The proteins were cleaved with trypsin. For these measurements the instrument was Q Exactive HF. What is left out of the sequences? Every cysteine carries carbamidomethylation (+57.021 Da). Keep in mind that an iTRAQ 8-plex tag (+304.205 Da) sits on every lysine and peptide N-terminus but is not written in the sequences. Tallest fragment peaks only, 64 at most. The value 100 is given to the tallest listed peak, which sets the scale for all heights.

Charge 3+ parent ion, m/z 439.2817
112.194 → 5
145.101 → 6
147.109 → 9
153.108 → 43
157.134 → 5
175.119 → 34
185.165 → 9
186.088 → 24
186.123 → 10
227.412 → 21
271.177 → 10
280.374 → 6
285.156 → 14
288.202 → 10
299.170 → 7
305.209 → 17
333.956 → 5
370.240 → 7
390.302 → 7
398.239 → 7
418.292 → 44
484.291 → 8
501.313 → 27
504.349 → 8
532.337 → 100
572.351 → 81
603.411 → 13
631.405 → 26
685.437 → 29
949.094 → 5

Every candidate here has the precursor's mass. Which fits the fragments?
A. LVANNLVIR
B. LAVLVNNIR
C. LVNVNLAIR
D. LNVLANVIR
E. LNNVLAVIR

The answer is D. The b and y ions that match come to 3 for A, 3 for B, 5 for C, 8 for D and 4 for E.

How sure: near certain, 99%
Peak annotations: y1+ = 175.119; y2+ = 288.202; y4+ = 501.313; y5+ = 572.351; y6+ = 685.437; b1+ = 418.292; b2+ = 532.337; b3+ = 631.405; y2-NH3+ = 271.177; y3-NH3+ = 370.240; y4-NH3+ = 484.291; a1+ = 390.302; a2+ = 504.349; a3+ = 603.411; int(AN) = 186.088; int(ANV) = 285.156; int(LAN) = 299.170; int(NVLA) = 398.239